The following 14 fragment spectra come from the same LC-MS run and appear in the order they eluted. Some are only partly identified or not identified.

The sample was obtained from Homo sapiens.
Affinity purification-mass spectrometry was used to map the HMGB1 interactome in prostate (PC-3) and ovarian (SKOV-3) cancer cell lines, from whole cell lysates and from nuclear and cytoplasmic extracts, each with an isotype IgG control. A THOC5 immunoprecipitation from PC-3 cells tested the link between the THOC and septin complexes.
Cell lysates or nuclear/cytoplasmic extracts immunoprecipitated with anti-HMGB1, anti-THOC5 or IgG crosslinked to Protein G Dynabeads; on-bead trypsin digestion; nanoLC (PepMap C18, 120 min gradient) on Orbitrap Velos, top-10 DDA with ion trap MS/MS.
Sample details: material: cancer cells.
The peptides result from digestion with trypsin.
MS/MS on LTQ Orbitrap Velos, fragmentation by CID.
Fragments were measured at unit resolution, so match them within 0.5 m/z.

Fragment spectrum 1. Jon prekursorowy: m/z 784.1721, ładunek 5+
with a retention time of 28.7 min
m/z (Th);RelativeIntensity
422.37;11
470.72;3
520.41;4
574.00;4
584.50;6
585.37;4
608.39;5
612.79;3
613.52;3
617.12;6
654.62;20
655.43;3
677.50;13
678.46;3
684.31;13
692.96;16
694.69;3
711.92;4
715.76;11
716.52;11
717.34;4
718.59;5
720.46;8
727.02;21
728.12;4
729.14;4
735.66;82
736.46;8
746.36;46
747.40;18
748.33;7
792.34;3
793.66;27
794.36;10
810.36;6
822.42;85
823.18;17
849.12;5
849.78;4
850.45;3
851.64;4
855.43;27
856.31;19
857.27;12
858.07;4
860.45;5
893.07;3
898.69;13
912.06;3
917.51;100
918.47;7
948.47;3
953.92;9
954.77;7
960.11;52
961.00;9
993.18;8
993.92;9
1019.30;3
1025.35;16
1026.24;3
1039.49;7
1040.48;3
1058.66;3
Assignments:
- 654.62: y17^3
- 692.96: y18^3
- 735.66: y20^3
- 822.42: y22^3
- 855.43: y23^3
- 917.51: y25^3
- 960.11: y26^3
- 993.18: y27^3
- 1025.35: y28^3
- 746.36: b6
- 422.37: b7^2
- 1039.49: b9
- 677.50: b12^2
- 727.02: b13^2
- 747.40: b6 iso1
- 1040.48: b9 iso1
Peptide: RPQYSNPPVQGEVMEGADNQGAGEQGRPVRQNMYR as its M+1 isotope
Confidence in the match: 40%
Other possibilities: RPQYSNPPVQGEVMEGADNQGAGEQGRPVRQN[+0.9840]MYR [20%]; RPQYSNPPVQGEVMEGADNQGAGEQGRPVRQ[+0.9840]NMYR [10%]; RPQYSNPPVQGEVMEGADNQGAGEQ[+0.9840]GRPVRQNMYR [5%]
Neutral mass: 3915.824 Da (M+1 peak)

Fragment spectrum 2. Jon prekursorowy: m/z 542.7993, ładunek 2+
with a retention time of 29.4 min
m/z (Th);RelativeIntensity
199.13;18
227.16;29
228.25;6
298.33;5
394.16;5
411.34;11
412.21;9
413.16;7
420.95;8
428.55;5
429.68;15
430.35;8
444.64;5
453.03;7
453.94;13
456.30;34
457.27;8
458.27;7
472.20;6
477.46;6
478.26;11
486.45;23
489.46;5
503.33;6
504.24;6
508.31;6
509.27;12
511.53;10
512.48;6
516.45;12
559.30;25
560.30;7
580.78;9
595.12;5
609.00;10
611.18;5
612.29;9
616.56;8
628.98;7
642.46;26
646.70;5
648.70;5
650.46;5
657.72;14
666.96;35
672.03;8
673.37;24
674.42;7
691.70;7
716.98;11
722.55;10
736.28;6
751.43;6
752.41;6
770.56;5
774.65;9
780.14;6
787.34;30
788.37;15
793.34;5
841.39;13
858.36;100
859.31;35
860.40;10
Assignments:
- 456.30: y4
- 559.30: y5
- 673.37: y6
- 787.34: y7
- 858.36: y8
- 429.68: y8^2
- 486.45: y9^2
- 227.16: b2
- 298.33: b3
- 412.21: b4
- 841.39: y8-17
- 508.31: b5-18
- 509.27: b5-17
- 612.29: b6-17
- 199.13: a2
- 457.27: y4 iso1
- 560.30: y5 iso1
- 674.42: y6 iso1
- 788.37: y7 iso1
- 859.31: y8 iso1
Peptide: ILANNCPALR
Confidence in the match: 90%
Neutral mass: 1083.584 Da

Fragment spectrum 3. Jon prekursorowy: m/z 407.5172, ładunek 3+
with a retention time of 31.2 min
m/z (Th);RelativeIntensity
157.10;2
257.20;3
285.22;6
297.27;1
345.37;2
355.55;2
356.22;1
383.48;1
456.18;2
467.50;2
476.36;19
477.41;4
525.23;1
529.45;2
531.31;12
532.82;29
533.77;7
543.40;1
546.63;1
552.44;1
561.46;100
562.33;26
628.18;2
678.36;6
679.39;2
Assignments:
- 525.23: y5
- 628.18: y6
- 476.36: y8^2
- 532.82: y9^2
- 355.55: y9^3
- 561.46: y10^2
- 678.36: b6-18
- 679.39: b6-18 iso1
Peptide: VGIWHCGSCMK
Confidence in the match: 90%
Neutral mass: 1219.530 Da

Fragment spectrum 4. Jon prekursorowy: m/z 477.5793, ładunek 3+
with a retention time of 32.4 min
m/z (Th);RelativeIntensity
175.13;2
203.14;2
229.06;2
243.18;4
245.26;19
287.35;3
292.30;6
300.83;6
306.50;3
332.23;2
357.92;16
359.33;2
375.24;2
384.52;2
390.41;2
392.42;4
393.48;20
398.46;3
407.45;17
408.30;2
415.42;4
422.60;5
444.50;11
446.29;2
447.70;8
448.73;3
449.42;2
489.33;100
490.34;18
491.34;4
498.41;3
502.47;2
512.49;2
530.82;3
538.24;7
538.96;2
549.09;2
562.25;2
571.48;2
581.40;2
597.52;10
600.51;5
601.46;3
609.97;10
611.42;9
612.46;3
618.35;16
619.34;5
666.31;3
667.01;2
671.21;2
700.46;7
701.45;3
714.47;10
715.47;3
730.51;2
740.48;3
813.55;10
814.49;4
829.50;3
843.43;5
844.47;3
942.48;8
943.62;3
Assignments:
- 489.33: y4
- 245.26: y4^2
- 618.35: y5
- 609.97: y10^2
- 666.31: y11^2
- 611.42: b5
- 714.47: b6
- 357.92: b6^2
- 813.55: b7
- 407.45: b7^2
- 942.48: b8
- 490.34: y4 iso1
- 612.46: b5 iso1
- 619.34: y5 iso1
- 715.47: b6 iso1
- 814.49: b7 iso1
- 943.62: b8 iso1
Peptide: VLRLECVEPNCR
Confidence in the match: 90%
Neutral mass: 1429.716 Da

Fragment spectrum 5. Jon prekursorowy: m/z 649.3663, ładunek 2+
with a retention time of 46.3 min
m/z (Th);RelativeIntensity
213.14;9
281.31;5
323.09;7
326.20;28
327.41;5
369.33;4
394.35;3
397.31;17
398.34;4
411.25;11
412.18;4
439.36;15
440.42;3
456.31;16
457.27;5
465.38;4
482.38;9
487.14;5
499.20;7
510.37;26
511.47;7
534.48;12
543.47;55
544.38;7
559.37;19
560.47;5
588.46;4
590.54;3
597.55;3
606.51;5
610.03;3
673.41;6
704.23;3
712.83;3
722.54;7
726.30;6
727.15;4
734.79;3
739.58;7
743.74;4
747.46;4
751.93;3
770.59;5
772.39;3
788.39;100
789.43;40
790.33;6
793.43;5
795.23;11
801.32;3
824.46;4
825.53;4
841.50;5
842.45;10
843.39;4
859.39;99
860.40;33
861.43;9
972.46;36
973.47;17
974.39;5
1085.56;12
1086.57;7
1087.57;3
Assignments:
- 456.31: y4
- 559.37: y5
- 673.41: y6
- 788.39: y7
- 859.39: y8
- 972.46: y9
- 1085.56: y10
- 543.47: y10^2
- 213.14: b2
- 326.20: b3
- 439.36: b4
- 510.37: b5
- 739.58: b7
- 842.45: b8
- 824.46: b8-18
- 411.25: a4
- 482.38: a5
- 440.42: b4 iso1
- 457.27: y4 iso1
- 511.47: b5 iso1
- 560.47: y5 iso1
- 789.43: y7 iso1
- 843.39: b8 iso1
- 860.40: y8 iso1
- 973.47: y9 iso1
- 1086.57: y10 iso1
Peptide: LVILAN[+0.9840]NCPALR
Confidence in the match: 70%
Other possibilities: LVILANN[+0.9840]CPALR [20%]
The fragments leave the site open.
Neutral mass: 1296.718 Da

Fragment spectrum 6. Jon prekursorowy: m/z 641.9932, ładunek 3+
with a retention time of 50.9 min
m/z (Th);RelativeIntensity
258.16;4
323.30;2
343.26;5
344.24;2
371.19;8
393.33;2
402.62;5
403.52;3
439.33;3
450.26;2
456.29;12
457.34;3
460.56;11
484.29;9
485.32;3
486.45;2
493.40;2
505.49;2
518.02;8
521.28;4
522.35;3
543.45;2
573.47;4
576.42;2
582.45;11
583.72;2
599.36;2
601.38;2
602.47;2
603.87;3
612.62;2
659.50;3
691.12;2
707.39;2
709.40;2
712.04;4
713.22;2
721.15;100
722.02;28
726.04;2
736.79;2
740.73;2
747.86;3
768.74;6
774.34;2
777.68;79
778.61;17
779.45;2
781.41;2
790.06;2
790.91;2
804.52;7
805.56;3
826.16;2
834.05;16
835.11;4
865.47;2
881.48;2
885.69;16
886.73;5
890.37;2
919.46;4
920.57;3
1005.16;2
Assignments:
- 393.33: y3
- 521.28: y4
- 804.52: y7
- 919.46: y8
- 460.56: y8^2
- 518.02: y9^2
- 582.45: y10^2
- 721.15: y12^2
- 777.68: y13^2
- 834.05: y14^2
- 885.69: y15^2
- 258.16: b3
- 371.19: b4
- 484.29: b5
- 456.29: a5
- 485.32: b5 iso1
- 805.56: y7 iso1
Peptide: GPCIIYNEDN[+0.9840]GIIKAFR
Confidence in the match: 90%
Neutral mass: 1922.958 Da

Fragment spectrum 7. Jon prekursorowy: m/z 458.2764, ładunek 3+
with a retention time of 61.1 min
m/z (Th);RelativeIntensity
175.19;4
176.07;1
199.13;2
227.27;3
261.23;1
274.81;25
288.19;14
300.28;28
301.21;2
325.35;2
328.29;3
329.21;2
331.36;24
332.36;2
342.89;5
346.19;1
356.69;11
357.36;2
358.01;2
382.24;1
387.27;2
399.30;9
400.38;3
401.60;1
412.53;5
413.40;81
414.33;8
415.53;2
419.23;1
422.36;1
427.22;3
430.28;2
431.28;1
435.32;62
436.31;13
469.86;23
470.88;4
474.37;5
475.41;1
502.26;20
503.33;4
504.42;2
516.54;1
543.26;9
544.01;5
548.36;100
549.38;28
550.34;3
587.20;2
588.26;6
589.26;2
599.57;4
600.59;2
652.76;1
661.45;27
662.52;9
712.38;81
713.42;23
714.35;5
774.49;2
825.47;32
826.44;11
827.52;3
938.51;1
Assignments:
- 175.19: y1
- 288.19: y2
- 435.32: y3
- 548.36: y4
- 274.81: y4^2
- 661.45: y5
- 331.36: y5^2
- 774.49: y6
- 502.26: b4
- 300.28: b5^2
- 712.38: b6
- 356.69: b6^2
- 825.47: b7
- 413.40: b7^2
- 938.51: b8
- 469.86: b8^2
- 543.26: b9^2
- 503.33: b4 iso1
- 549.38: y4 iso1
- 662.52: y5 iso1
- 713.42: b6 iso1
- 826.44: b7 iso1
Peptide: RECLPLIIFLR
Confidence in the match: 90%
Neutral mass: 1371.807 Da

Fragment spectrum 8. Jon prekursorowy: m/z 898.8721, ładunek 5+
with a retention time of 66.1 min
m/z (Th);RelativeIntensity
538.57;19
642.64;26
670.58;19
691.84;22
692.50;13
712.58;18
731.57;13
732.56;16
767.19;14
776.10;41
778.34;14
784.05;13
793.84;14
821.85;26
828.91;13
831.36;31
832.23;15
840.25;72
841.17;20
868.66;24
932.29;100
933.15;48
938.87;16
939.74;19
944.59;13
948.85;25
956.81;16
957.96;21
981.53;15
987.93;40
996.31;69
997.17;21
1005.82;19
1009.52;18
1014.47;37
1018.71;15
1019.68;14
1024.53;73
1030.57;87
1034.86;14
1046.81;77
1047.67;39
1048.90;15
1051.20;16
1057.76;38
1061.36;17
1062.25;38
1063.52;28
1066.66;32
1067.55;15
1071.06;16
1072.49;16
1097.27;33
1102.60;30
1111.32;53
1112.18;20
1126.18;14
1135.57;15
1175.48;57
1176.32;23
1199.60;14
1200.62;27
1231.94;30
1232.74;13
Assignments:
- 731.57: y6
- 776.10: y13^2
- 932.29: y16^2
- 996.31: y17^2
- 1046.81: y18^2
- 1111.32: y19^2
- 1175.48: y20^2
- 1231.94: y21^2
- 1030.57: y26^3
- 1097.27: y28^3
- 1072.49: b9
- 1200.62: b10
- 828.91: b14^2
Peptide: LLQLKSEEMQTVQQEQLLQETQALQQSFLSEKDSLLQR as its M+2 isotope
Confidence in the match: 55%
Other possibilities: LLQLKSEEMQTVQQEQ[+0.9840]LLQETQALQQSFLSEKDSLLQR as its M+1 isotope [10%]; LLQLKSEEMQTVQ[+0.9840]QEQLLQETQALQQSFLSEKDSLLQR as its M+1 isotope [5%]; LLQLKSEEMQTVQQ[+0.9840]EQLLQETQALQQSFLSEKDSLLQR as its M+1 isotope [5%]
Either deamidation, or the instrument picked a heavier isotope.
Neutral mass: 4489.324 Da (M+2 peak)

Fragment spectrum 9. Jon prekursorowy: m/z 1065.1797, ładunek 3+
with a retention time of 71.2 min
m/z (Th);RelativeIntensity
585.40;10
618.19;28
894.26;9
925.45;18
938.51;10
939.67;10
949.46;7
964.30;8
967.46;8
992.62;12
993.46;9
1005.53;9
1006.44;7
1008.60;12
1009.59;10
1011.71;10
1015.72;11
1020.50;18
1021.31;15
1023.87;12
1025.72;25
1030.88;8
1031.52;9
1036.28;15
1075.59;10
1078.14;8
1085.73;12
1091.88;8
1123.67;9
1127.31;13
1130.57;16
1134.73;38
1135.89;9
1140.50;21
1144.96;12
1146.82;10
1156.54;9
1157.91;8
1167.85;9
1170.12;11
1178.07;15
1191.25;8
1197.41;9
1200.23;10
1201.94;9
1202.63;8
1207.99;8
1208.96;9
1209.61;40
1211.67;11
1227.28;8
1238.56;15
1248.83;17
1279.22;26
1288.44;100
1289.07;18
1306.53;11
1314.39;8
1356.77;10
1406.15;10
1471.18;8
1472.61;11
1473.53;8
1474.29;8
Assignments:
- 618.19: y6
- 992.62: y10
- 1134.73: y21^2
- 1314.39: y24^2
- 925.45: b7
- 1248.83: b10
- 1144.96: b19^2
- 1238.56: b21^2
- 1288.44: b22^2
- 993.46: y10 iso1
Peptide: WTYDPYVPEPVPWLKSEISSTVPQGGME as its M+1 isotope
Confidence in the match: 90%
Theoretical neutral mass: 3191.5162 Da
Matched intensity: 29%
Neutral mass: 3192.517 Da (M+1 peak)
Order not shown by the fragments: W1-D4, P5-V7, P8-P10, V11-I18, S20-T21, P23-E28

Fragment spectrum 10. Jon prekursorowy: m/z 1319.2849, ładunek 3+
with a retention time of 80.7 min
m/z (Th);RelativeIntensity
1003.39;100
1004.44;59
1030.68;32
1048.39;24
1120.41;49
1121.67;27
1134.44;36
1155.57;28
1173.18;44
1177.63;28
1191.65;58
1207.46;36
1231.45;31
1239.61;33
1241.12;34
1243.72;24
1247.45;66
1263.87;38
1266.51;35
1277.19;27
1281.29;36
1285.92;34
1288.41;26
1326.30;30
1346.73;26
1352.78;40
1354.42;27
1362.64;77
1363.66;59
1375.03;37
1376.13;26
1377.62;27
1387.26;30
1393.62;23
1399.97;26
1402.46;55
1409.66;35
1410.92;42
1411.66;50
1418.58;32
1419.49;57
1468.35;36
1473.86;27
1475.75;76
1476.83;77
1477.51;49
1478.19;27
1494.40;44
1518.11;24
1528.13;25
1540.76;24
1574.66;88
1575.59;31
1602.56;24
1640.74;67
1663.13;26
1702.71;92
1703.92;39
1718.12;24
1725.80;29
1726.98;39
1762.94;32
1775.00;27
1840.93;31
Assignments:
- 1003.39: y9
- 1134.44: y10
- 1247.45: y11
- 1362.64: y12
- 1475.75: y13
- 1574.66: y14
- 1702.71: y16
- 1375.03: y27^2
- 1418.58: y28^2
- 1518.11: y30^2
- 1120.41: b10
- 1207.46: b11
- 1393.62: b13
- 1725.80: b17
- 1155.57: b23^2
- 1354.42: b27^2
- 1410.92: b28^2
- 1476.83: b29^2
- 1663.13: b33^2
- 1726.98: b34^2
- 1718.12: b34-17^2 or b34-18^2
- 1004.44: y9 iso1
- 1363.66: y12 iso1
- 1575.59: y14 iso1
Peptide: DFDSERGLSISGEGGAFEQQAAGAVLDLMGDEAQNLTR as its M+1 isotope
Confidence in the match: 75%
Other possibilities: DFDSERGLSISGEGGAFEQQ[+0.9840]AAGAVLDLMGDEAQNLTR [5%]; DFDSERGLSISGEGGAFEQ[+0.9840]QAAGAVLDLMGDEAQNLTR [5%]
Either deamidation, or the instrument picked a heavier isotope.
Neutral mass: 3954.833 Da (M+1 peak)

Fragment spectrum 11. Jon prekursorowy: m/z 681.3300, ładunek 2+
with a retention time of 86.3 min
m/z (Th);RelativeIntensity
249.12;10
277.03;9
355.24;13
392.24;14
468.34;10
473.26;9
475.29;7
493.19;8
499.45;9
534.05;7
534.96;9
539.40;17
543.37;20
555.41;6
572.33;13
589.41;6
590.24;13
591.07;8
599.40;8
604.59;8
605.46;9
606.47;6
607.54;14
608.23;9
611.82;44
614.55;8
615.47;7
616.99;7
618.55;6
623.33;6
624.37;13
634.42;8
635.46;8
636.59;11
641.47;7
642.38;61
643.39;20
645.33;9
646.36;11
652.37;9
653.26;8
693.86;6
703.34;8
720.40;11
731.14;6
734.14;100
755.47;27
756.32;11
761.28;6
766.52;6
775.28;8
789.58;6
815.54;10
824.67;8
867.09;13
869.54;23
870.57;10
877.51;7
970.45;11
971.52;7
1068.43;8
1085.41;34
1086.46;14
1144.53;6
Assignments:
- 355.24: y3
- 468.34: y4
- 539.40: y5
- 642.38: y6
- 755.47: y7
- 869.54: y8
- 970.45: y9
- 1085.41: y10
- 543.37: y10^2
- 277.03: b2
- 392.24: b3
- 493.19: b4
- 720.40: b6
- 1144.53: b10
- 624.37: y6-18
- 475.29: b4-18
- 589.41: b5-18
- 590.24: b5-17
- 703.34: b6-17
- 877.51: b8-17
- 249.12: a2
- 643.39: y6 iso1
- 756.32: y7 iso1
- 870.57: y8 iso1
- 971.52: y9 iso1
- 1086.46: y10 iso1
Peptide: FEDTNLCAIHAK
Confidence in the match: 90%
Neutral mass: 1360.645 Da

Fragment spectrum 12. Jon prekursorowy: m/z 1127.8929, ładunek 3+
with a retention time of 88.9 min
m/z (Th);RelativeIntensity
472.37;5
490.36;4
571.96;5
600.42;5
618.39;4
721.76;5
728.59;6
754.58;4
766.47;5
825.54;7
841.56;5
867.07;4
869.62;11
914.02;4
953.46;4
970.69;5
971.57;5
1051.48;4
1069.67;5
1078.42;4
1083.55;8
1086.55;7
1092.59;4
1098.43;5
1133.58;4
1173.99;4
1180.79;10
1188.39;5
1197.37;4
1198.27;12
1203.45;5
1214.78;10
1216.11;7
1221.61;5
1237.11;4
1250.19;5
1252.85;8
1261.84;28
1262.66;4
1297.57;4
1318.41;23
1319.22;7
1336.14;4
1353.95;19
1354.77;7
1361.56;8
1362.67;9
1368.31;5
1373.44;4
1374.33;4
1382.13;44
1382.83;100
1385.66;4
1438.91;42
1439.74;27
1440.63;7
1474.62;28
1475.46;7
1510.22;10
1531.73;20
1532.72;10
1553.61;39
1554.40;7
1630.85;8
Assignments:
- 971.57: y9
- 1086.55: y10
- 1362.67: y12
- 1133.58: y21^2
- 1198.27: y22^2
- 1261.84: y23^2
- 1318.41: y24^2
- 1353.95: y25^2
- 1382.83: y26^2
- 1438.91: y27^2
- 1510.22: y29^2
- 1553.61: y30^2
- 618.39: b6
- 953.46: y9-18
- 1385.66: b14-18
- 1361.56: b26-18^2
- 1474.62: b15 or y28^2
Peptide: FQSAAIGALQEASEAYLVGLFEDTN[+0.9840]LCAIHAK
Confidence in the match: 40%
Other possibilities: FQSAAIGALQ[+0.9840]EASEAYLVGLFEDTNLCAIHAK [25%]
The fragments leave the site open.
Neutral mass: 3380.657 Da

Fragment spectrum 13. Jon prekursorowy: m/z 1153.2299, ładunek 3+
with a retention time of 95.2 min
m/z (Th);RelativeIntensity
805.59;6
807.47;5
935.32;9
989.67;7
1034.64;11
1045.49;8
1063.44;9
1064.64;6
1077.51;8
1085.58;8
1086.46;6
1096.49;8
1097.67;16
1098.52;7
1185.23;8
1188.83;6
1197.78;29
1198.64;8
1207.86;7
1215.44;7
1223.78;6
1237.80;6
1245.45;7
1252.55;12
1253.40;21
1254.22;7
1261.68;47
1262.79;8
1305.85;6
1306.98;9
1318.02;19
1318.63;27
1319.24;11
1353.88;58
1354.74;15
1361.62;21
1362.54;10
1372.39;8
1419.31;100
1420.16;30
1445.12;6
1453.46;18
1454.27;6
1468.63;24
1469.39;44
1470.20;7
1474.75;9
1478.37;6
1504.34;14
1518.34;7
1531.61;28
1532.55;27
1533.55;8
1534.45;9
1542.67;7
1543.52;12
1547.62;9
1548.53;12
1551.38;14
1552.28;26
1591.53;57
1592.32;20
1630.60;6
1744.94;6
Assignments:
- 1085.58: y10
- 1361.62: y12
- 1474.75: y13
- 1531.61: y14
- 989.67: y18^2
- 1097.67: y20^2
- 1197.78: y22^2
- 1261.68: y23^2
- 1318.63: y24^2
- 1353.88: y25^2
- 1419.31: y26^2
- 1468.63: y27^2
- 1504.34: y28^2
- 1547.62: y29^2
- 1591.53: y30^2
- 935.32: b9
- 1063.44: b10
- 1064.64: b10 iso1
- 1086.46: y10 iso1
- 1362.54: y12 iso1
- 1532.55: y14 iso1
Peptide: FQSSAVMALQEASEAYLVGLFEDTNLCAIHAK as its M+1 isotope
Confidence in the match: 90%
Neutral mass: 3456.668 Da (M+1 peak)

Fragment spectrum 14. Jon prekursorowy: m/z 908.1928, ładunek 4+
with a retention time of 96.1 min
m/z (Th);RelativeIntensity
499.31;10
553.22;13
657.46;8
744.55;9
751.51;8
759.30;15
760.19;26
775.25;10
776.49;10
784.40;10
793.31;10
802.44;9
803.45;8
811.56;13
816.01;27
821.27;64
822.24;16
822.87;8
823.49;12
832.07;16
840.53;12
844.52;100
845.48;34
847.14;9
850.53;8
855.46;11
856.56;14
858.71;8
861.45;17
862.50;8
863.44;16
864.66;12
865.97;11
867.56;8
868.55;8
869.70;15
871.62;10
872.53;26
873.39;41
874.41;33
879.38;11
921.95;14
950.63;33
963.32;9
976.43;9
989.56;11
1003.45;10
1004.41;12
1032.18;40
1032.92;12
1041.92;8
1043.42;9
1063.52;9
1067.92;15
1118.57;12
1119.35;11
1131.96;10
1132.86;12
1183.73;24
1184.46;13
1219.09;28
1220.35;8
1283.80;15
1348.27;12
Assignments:
- 844.52: y15^2
- 950.63: y17^2
- 1032.18: y18^2
- 1067.92: y19^2
- 1131.96: y20^2
- 1183.73: y21^2
- 1219.09: y22^2
- 1283.80: y23^2
- 751.51: b7
- 1063.52: b10
- 921.95: b17^2
Peptide: FQSSAVMALQEACEAYLVGLFEDTNLCAIHAKR as its M+1 isotope
Confidence in the match: 65%
Other possibilities: FQSSAVMALQ[+0.9840]EACEAYLVGLFEDTNLCAIHAKR [20%]
Either deamidation, or the instrument picked a heavier isotope.
Neutral mass: 3628.742 Da (M+1 peak)